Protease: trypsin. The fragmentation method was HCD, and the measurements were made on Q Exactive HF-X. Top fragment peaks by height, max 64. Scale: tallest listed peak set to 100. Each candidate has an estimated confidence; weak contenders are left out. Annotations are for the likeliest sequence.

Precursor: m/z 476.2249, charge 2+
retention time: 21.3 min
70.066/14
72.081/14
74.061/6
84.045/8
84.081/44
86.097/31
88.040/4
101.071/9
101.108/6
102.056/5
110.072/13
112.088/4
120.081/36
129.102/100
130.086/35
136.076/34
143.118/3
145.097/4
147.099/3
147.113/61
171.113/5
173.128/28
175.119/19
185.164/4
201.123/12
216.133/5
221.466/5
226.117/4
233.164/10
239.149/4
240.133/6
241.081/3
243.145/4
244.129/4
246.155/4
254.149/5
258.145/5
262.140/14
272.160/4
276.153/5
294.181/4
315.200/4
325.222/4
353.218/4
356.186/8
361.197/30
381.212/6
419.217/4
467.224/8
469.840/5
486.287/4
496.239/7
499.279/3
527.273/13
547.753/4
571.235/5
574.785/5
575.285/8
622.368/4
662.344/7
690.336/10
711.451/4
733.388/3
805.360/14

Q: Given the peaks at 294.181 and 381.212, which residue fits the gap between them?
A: A residue mass of 87.032, that of serine (S), matches the observed gap of 87.031.

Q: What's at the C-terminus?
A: K = lysine.

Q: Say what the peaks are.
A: y(1) = 147.113, y(2) = 294.181, y(3) = 381.212, y(4) = 496.239, y(6) 2+ = 356.186, b(2) = 241.081, b(5) = 571.235, y(1)-H2O = 129.102, y(1)-NH3 = 130.086, a(1) = 84.045, immonium K-NH3 = 84.081, immonium D = 88.040, immonium Q = 101.071, immonium K = 101.108, immonium E = 102.056, immonium F = 120.081

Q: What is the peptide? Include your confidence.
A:
#1 (-17.03)-QESKDSFK (99%)

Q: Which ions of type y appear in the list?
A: y1, y2, y3, y4 and y6.

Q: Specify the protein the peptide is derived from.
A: Protein NEDD1 (NEDD1, Q8NHV4), residues 491 to 498.

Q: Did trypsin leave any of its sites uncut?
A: 1, C-terminal to K4.

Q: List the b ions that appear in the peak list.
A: b2 and b5.